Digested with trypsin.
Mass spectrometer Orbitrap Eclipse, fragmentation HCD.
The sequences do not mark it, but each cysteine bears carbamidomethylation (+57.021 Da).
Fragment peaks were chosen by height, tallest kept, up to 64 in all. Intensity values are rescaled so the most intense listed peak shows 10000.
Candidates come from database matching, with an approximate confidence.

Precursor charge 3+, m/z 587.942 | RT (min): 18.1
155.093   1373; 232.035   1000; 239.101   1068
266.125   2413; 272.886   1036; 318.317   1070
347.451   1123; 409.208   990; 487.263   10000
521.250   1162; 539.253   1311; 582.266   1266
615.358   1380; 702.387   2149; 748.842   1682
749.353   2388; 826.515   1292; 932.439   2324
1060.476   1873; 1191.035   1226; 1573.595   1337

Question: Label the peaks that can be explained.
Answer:
y4	487.263
y5	615.358
y6	702.387
y7 2+	409.208
y8	932.439
y13 2+	748.842
b2	266.125
b5	539.253
b5-H2O	521.250
prec-NH3 3+	582.266

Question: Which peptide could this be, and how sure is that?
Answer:
#1 HQSVSYQDDSKPSQR (confidence 0.99)